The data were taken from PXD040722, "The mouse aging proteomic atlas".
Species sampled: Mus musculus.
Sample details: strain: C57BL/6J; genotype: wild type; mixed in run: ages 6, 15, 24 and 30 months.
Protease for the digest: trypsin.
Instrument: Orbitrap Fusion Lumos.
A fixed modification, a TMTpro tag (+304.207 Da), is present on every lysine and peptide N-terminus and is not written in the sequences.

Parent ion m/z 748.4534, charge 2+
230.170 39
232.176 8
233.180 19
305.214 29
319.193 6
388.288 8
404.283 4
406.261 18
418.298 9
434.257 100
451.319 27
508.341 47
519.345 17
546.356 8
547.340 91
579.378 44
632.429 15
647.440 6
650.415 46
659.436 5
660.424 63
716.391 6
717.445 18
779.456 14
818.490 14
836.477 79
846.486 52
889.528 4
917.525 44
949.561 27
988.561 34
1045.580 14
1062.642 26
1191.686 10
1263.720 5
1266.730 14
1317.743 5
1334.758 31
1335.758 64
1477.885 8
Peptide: ELIGEAAGK
Conf.: 99%
Alternatives: n/a
Formula: C54[13C]14H116N12[15N]4O20 | Monoisotopic mass: 1494.8903 Da | Explained intensity: 76% | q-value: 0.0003 | Protein match: Argininosuccinate lyase (Asl, Q91YI0) | Residues: 98-106 | Observed mass: 1494.892 Da | Residues the ladder does not order: none
Explained peaks: 434.257 b1 | 547.340 b2 | 836.477 y6 | 660.424 b3 | 846.486 b5 | 508.341 y2 | 650.415 y4 | 917.525 b6 | 579.378 y3 | 988.561 b7 | 305.214 intact tag | 451.319 y1 | 949.561 y7 | 1062.642 y8 | 717.445 b4 | 406.261 a1 | 519.345 a2 | 632.429 a3 | 1045.580 b8 | 818.490 a5 | 779.456 y5 | 889.528 a6